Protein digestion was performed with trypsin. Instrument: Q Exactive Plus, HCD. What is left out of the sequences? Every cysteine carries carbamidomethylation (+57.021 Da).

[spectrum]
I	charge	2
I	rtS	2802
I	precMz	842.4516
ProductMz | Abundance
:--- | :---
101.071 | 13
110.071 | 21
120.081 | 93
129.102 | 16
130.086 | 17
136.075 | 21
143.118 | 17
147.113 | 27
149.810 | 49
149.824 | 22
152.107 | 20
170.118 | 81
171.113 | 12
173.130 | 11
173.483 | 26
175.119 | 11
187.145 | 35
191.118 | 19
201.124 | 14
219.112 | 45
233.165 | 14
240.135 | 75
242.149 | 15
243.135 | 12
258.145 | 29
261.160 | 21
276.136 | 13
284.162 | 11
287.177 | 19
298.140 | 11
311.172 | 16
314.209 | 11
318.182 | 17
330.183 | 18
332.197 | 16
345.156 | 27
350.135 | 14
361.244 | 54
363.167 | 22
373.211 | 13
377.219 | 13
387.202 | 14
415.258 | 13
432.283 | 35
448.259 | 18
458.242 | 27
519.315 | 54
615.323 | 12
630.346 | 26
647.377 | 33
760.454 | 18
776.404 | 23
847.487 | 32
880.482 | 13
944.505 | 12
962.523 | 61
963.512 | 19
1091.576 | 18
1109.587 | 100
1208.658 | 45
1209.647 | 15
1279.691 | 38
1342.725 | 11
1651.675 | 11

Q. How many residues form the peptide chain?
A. Number of residues: 15.

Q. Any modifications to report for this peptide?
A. The answer is yes: hydroxyisobutyrylation on K14.

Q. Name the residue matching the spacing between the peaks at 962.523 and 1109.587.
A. The peaks are 147.064 apart, matching phenylalanine (F) with residue mass 147.068.

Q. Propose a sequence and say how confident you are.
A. GSIFAVFDSIQSAK[hydroxyisobutyryl]K
Certainty: probable, 90%
Other contenders: none found

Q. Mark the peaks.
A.
1109.587 y9
120.081 Imm-F
240.135 b3-H2O
962.523 y8
519.315 y4
361.244 y2
219.112 internal FA
1208.658 y10
1279.691 y11
432.283 y3
647.377 y5
847.487 y7
258.145 b3
458.242 b5-H2O
147.113 y1
630.346 y5-NH3
261.160 internal IF
191.118 internal FA-CO
760.454 y6
1091.576 y9-H2O
318.182 internal FAV
130.086 y1-NH3
143.118 internal AV-CO
129.102 y1-H2O
332.197 internal IFA
242.149 internal IQ
350.135 internal FDS
387.202 b4-H2O
233.165 internal IF-CO
201.124 internal SI
415.258 y3-NH3
101.071 Imm-Q
373.211 internal SAK[hydroxyisobutyryl]
171.113 internal AV
944.505 y8-H2O
173.130 internal SI-CO

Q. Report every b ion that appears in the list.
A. b3.

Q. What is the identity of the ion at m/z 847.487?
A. You are looking at y7 at m/z 847.487, which corresponds to the last 7 residues (SIQSAKK), charge 1+.